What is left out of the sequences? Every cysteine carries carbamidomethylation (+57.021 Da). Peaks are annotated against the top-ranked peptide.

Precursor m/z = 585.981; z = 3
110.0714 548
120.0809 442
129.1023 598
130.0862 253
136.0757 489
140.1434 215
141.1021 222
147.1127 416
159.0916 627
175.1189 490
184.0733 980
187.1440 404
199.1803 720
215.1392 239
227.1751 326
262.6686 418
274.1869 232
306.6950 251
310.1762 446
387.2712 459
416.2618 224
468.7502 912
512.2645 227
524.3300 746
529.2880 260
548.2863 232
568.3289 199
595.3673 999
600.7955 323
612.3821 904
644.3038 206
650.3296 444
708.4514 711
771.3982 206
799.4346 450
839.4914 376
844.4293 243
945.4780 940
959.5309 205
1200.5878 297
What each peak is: 595.3673 -> y5 | 524.3300 -> y4 | 708.4514 -> y6 | 110.0714 -> imm H | 175.1189 -> y1 | 387.2712 -> y3 | 650.3296 -> y11^2 | 262.6686 -> y4^2 | 187.1440 -> a2 | 839.4914 -> y7 | 600.7955 -> y10^2 | 1200.5878 -> y10 | 215.1392 -> b2 | 274.1869 -> y2 | 548.2863 -> y13^3 | 771.3982 -> y12^2
Interpretation: LTK[+114.0429]VDDMMLAHLVR
Confidence: 99%
Next best: n/a
Modifications: a diglycine remnant of ubiquitin on K3 | Chemical formula: C75H130N22O22S2 | Calculated mass: 1754.9171 Da | Matched intensity: 40% | Cleavages seen: 11 of 13 | Protein match: Uncharacterized conserved protein (A0A0F7SPU2) | Observed mass: 1754.921 Da | Order not fixed by the main ion series: D5-M7

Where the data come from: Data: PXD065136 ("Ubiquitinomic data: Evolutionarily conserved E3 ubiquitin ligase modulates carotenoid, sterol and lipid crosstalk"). In terms of species, the sample is from Phaffia rhodozyma. Proteins were extracted from 12 h cultures in urea buffer, alkylated with iodoacetamide, digested with trypsin and desalted on C18. K-ε-GG peptides were enriched by antibody. Analysis used nanoLC C18 on a Q Exactive HF-X in positive mode, DDA top20 with HCD. The sample: strain: CBS 6938; genotype: wild type; material: cells; time: 12 h culture; extract: K-ε-GG ubiquitin remnant peptide enrichment. Cleaved with trypsin. Mass spectrometer Q Exactive HF-X, fragmentation HCD.